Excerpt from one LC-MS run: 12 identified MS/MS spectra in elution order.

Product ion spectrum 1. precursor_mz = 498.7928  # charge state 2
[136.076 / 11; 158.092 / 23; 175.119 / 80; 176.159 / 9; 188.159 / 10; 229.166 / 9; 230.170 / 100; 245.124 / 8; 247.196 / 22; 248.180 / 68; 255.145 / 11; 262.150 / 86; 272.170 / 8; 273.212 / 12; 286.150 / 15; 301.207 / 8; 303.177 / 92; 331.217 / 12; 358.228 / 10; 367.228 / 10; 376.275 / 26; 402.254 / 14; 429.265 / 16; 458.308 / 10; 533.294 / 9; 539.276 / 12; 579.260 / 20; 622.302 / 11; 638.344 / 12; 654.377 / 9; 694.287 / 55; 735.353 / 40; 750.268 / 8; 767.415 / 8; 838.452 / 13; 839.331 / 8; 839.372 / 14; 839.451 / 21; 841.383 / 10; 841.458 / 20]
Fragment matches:
158.092	y1-NH3
175.119	y1
230.170	intact tag
367.228	b1
458.308	y4
539.276	b3
638.344	b4
Hits: {"[TMT6plex]-HGDVIAR": 0.90}

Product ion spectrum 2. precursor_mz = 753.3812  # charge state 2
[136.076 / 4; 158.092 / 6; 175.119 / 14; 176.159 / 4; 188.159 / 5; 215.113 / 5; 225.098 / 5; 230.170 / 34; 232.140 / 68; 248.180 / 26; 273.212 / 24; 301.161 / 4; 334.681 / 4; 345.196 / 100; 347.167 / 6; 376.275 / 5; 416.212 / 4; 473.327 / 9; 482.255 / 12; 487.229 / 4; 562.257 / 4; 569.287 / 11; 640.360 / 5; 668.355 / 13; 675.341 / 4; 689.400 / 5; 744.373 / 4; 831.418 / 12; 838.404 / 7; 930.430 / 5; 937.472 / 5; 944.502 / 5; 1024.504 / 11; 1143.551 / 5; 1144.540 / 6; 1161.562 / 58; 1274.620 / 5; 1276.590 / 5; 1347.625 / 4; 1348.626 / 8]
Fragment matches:
136.076	Imm-Y
158.092	y1-NH3
175.119	y1
215.113	y2-NH3
225.098	HS internal
230.170	intact tag
232.140	y2
345.196	b1
347.167	y3
416.212	b5²⁺
482.255	b2
487.229	HSVY internal
562.257	y5
569.287	b3
640.360	a4
668.355	b4
675.341	y6
744.373	precursor-H2O²⁺
831.418	b5
838.404	y7
937.472	y8
944.502	b6
1024.504	y9
1143.551	y10-H2O
1144.540	y10-NH3
1161.562	y10
1274.620	b9
Hits: {"[TMT6plex]-DHSVYLTNDGR": 0.99}

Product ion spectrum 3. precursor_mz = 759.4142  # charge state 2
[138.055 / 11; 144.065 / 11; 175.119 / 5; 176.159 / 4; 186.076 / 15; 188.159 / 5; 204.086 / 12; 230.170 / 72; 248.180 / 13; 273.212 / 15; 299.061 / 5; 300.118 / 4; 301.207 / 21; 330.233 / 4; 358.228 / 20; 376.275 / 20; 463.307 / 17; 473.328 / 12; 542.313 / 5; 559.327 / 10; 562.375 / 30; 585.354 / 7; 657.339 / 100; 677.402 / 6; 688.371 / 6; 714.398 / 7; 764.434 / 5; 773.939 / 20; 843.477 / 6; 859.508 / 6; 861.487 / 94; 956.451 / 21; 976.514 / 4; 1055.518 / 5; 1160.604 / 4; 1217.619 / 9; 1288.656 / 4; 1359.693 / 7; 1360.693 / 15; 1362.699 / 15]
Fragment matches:
230.170	intact tag
273.212	a1
300.118	PSD internal
301.207	b1
330.233	a2
358.228	b2
376.275	y1
463.307	y2
542.313	b4
562.375	y3
657.339	b5
677.402	y4
764.434	y5
843.477	y6-H2O
861.487	y6
956.451	b8
976.514	y7
1055.518	b9
1160.604	y9
1217.619	y10
Hits: {"[TMT6plex]-AGPSDPSDVSK[TMT6plex]": 0.99}

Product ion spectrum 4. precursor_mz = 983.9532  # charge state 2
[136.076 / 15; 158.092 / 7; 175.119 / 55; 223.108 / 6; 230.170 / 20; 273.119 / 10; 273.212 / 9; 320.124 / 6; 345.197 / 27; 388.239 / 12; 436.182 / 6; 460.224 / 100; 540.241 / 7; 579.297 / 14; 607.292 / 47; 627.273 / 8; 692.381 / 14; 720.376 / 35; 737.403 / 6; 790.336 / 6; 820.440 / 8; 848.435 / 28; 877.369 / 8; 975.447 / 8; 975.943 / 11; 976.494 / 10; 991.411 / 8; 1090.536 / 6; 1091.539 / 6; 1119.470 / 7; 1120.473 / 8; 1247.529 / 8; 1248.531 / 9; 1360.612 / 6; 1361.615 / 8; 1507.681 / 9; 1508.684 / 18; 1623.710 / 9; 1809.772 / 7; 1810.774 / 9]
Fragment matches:
136.076	Imm-Y
158.092	y1-NH3
175.119	y1
230.170	intact tag
273.119	y2-NH3
345.197	b1
436.182	y3-NH3
460.224	b2
540.241	y4
579.297	a3
607.292	b3
627.273	y5
692.381	a4
720.376	b4
790.336	y6
820.440	a5
848.435	b5
877.369	y7
975.447	precursor-NH3²⁺
975.943	precursor-NH3²⁺+i
976.494	b6
991.411	y8
1090.536	b7
1091.539	b7+i
1119.470	y9
1120.473	y9+i
1247.529	y10
1248.531	y10+i
1360.612	y11
1361.615	y11+i
1507.681	y12
Hits: {"[TMT6plex]-DDFLQQNSYSSYDR": 0.99}

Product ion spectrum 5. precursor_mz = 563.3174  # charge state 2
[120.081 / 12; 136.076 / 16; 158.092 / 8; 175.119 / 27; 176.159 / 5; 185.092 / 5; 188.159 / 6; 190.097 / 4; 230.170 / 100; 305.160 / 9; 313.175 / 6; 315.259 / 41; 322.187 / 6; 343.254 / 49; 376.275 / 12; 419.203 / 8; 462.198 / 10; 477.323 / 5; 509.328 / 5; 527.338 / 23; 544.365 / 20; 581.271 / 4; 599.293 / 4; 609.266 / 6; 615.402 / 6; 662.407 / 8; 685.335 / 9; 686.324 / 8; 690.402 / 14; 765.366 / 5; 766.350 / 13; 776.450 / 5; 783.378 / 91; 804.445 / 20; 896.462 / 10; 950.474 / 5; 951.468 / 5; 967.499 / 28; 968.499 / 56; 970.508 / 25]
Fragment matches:
120.081	Imm-F
136.076	Imm-Y
158.092	y1-NH3
175.119	y1
185.092	PS internal
230.170	intact tag
305.160	y2-NH3
315.259	a1
322.187	y2
343.254	b1
419.203	y3-NH3
462.198	PSYN internal
509.328	b3-H2O
527.338	b3
599.293	y4
609.266	PSYNF internal
662.407	a4
686.324	y5
690.402	b4
765.366	y6-H2O
766.350	y6-NH3
776.450	a5
783.378	y6
804.445	b5
Hits: {"[TMT6plex]-LPSYNFR": 0.99}

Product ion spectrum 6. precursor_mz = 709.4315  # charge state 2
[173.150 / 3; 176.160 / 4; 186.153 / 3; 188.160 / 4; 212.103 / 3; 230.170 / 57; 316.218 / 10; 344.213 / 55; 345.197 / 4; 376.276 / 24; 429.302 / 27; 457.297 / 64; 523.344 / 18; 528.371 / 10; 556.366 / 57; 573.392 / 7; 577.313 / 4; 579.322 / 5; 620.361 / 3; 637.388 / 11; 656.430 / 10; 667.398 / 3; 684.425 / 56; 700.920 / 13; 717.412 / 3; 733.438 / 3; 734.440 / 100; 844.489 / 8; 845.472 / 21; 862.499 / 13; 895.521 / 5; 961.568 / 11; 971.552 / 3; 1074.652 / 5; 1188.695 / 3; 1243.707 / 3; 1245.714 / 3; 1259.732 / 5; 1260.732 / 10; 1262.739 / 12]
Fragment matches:
212.103	PN internal
230.170	intact tag
316.218	a1
344.213	b1
376.276	y1
429.302	a2
457.297	b2
523.344	y2
528.371	a3
556.366	b3
620.361	y3-NH3
637.388	y3
656.430	a4
667.398	b4-NH3
684.425	b4
700.920	precursor-NH3²⁺
717.412	y4-NH3
734.440	y4
845.472	y5-NH3
862.499	y5
895.521	b6
961.568	y6
1074.652	y7
Hits: {"[TMT6plex]-NLVQPNFK[TMT6plex]": 0.99}

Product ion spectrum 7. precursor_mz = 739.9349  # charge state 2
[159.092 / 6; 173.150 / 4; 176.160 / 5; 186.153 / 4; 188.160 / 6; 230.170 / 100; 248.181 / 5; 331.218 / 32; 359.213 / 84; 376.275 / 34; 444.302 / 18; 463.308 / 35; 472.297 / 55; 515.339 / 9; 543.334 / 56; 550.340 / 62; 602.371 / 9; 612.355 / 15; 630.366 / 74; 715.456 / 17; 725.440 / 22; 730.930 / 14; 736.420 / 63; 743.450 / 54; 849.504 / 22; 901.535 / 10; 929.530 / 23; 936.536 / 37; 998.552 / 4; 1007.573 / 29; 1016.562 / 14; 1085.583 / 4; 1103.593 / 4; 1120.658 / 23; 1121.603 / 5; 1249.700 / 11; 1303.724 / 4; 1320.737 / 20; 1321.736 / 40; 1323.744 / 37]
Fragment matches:
159.092	Imm-W
230.170	intact tag
331.218	a1
359.213	b1
376.275	y1
444.302	a2
463.308	y2
472.297	b2
515.339	a3
543.334	b3
550.340	y3
602.371	a4
612.355	b4-H2O
630.366	b4
715.456	a5
725.440	b5-H2O
730.930	precursor-H2O²⁺
736.420	y4
743.450	b5
849.504	y5
901.535	a6
929.530	b6
936.536	y6
998.552	b7-H2O
1007.573	y7
1016.562	b7
1085.583	b8-H2O
1103.593	b8
1120.658	y8
Hits: {"[TMT6plex]-ELASLWSSK[TMT6plex]": 0.99}

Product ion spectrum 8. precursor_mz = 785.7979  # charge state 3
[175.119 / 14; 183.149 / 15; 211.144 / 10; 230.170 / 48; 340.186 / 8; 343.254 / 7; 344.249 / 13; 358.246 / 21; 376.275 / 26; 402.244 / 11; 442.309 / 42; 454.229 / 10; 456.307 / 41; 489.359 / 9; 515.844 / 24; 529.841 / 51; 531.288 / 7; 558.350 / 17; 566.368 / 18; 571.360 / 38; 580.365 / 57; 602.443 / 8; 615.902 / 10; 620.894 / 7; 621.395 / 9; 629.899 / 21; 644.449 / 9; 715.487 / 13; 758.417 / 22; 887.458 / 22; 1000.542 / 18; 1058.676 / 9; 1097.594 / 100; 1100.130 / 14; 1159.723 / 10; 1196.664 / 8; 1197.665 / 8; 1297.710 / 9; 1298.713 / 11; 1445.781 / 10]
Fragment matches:
175.119	y1
183.149	PL-CO internal
211.144	PL internal
230.170	intact tag
340.186	PLE internal
358.246	b3²⁺
402.244	y3
454.229	PLEN internal
456.307	b5²⁺
529.841	b6²⁺
531.288	y4
571.360	b7-H2O²⁺
580.365	b7²⁺
620.894	b8-H2O²⁺
621.395	b8-H2O²⁺+i
629.899	b8²⁺
644.449	b2
715.487	b3
758.417	y6
887.458	y7
1000.542	y8
1058.676	b6
1097.594	y9
1159.723	b7
1196.664	y10
1197.665	y10+i
1297.710	y11
1298.713	y11+i
Hits: {"[TMT6plex]-GK[TMT6plex]APVFTVPLENIENLR": 0.99}

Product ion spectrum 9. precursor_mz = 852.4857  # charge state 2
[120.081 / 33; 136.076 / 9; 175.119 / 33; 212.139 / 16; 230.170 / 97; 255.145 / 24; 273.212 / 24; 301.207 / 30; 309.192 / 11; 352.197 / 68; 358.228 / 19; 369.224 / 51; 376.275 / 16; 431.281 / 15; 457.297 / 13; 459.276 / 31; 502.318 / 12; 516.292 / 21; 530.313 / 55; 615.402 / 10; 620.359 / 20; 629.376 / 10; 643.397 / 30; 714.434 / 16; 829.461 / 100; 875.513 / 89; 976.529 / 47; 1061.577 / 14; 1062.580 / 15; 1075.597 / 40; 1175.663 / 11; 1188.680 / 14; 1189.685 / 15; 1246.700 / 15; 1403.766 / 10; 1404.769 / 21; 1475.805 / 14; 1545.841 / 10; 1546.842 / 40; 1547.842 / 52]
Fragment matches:
120.081	Imm-F
175.119	y1
230.170	intact tag
255.145	y2-NH3
273.212	a1
301.207	b1
352.197	y3-NH3
358.228	b2
369.224	y3
431.281	a3
459.276	b3
502.318	a4
516.292	y4
530.313	b4
615.402	a5
629.376	y5
643.397	b5
714.434	b6
829.461	b7
875.513	y7
976.529	b8
1061.577	y9
1062.580	y9+i
1075.597	b9
1188.680	b10
1189.685	b10+i
1403.766	y13
Hits: {"[TMT6plex]-AGTAIADFVIFPPR": 0.99}

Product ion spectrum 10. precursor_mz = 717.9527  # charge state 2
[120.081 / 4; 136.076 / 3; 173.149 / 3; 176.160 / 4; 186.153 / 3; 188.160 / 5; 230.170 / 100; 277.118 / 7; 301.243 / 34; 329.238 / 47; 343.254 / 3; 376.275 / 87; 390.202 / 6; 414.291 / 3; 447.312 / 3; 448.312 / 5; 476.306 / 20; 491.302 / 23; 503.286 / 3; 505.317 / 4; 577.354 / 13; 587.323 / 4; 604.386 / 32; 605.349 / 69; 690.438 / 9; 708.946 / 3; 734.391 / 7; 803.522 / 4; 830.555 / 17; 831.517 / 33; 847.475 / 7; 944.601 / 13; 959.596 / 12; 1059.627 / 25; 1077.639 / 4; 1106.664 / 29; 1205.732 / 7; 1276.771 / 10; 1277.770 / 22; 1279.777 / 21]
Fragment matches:
120.081	Imm-F
230.170	intact tag
277.118	FE internal
301.243	a1
329.238	b1
376.275	y1
390.202	FEI internal
448.312	a2
476.306	b2
491.302	y2
503.286	FEII internal
577.354	a3
604.386	y3
605.349	b3
708.946	precursor-H2O²⁺
803.522	a5
830.555	y5
831.517	b5
944.601	b6
959.596	y6
1059.627	b7
1106.664	y7
Hits: {"[TMT6plex]-VFEIILDK[TMT6plex]": 0.99}

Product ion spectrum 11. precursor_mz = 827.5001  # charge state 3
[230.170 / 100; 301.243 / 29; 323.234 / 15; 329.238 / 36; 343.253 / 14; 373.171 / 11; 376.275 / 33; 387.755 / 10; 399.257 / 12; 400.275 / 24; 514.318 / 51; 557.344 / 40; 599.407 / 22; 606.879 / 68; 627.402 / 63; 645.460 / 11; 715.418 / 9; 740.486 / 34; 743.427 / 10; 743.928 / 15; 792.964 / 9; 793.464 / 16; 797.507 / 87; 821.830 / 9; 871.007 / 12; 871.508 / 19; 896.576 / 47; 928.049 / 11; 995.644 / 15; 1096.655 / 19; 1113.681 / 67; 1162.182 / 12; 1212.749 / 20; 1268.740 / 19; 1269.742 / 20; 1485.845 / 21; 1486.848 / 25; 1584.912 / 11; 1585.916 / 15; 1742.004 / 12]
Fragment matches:
230.170	intact tag
301.243	a1
323.234	y3²⁺
329.238	b1
373.171	VGTD internal
376.275	y1
387.755	y4²⁺
400.275	b2
514.318	b3
557.344	y7²⁺
599.407	a4
606.879	y8²⁺
627.402	b4
645.460	y3
740.486	b5
743.427	y11²⁺
743.928	y11²⁺+i
792.964	y12²⁺
793.464	y12²⁺+i
797.507	b6
821.830	precursor-NH3³⁺
871.007	y14²⁺
871.508	y14²⁺+i
896.576	b7
995.644	b8
1096.655	y7-NH3
1113.681	y7
1212.749	y8
1268.740	b11
1269.742	b11+i
1485.845	y11
1486.848	y11+i
1584.912	y12
1585.916	y12+i
Hits: {"[TMT6plex]-VANLLGVVGTDVPIEEIRK[TMT6plex]": 0.99}

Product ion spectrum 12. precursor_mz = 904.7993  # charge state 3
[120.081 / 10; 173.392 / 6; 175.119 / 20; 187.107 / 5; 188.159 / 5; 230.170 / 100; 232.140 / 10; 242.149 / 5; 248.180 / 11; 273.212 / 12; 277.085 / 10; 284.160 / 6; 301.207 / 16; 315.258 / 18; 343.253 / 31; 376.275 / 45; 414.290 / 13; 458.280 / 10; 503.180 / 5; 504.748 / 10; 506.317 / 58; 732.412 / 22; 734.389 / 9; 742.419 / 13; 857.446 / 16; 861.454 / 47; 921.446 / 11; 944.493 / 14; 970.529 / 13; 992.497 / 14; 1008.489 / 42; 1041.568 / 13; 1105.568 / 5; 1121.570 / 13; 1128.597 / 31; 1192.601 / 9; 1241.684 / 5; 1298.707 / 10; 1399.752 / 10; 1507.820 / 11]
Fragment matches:
175.119	y1
230.170	intact tag
315.258	a1
343.253	b1
503.180	PEEM[Oxidation] internal
506.317	b2
732.412	b4
742.419	y7-CH4SO
857.446	y8-CH4SO
861.454	b5
921.446	y8
944.493	b6-CH4SO
970.529	y9-CH4SO
1008.489	b6
1041.568	y10-CH4SO
1105.568	y10
1121.570	b7
1128.597	y11-CH4SO
1192.601	y11
1241.684	y12-CH4SO
1298.707	y13-CH4SO
1399.752	y14-CH4SO
Hits: {"[TMT6plex]-IYPEEM[Oxidation]IQTGISAIDVM[Oxidation]NSIAR": 0.90}

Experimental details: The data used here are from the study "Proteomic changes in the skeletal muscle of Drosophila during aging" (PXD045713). Sampled organism(s): Drosophila melanogaster. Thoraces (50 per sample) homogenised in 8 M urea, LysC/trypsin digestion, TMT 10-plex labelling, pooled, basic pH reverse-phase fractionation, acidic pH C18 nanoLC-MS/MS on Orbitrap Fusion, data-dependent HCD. Digestion enzyme: trypsin. Mass spectrometer Orbitrap Fusion, fragmentation HCD.